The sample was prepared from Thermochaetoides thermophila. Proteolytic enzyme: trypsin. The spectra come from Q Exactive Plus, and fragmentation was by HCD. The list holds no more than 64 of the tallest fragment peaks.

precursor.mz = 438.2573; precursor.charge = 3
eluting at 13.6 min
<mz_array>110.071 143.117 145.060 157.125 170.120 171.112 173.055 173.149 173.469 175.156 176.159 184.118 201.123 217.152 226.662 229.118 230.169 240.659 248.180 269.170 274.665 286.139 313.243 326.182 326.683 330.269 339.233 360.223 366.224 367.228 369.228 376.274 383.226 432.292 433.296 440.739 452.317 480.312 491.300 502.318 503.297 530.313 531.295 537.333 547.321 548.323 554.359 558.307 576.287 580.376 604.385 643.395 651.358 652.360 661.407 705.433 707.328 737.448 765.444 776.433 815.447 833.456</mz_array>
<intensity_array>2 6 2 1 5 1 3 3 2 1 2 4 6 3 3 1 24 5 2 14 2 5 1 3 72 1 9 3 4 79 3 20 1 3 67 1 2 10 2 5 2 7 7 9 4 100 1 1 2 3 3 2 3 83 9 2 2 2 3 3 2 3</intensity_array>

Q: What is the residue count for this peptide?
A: Its length is 8 residues.

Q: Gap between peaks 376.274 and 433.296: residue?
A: The match is glycine (G): gap 57.022, residue mass 57.021.

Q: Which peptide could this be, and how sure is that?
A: [+229.1629]-VAHEVDGK[+229.1629], probability 0.85

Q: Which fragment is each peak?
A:
  110.071 immonium H
  217.152 y2²⁺
  230.169 tag ion
  269.170 b3²⁺
  274.665 y3²⁺
  376.274 y1
  383.226 b5²⁺
  433.296 y2
  440.739 b6²⁺
  530.313 y3-H2O
  531.295 y3-NH3
  537.333 b3
  548.323 y3
  737.448 a5
  765.444 b5
  776.433 y5

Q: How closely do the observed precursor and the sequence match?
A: Calculation gives m/z 438.2590, hence an error of -3.9 ppm.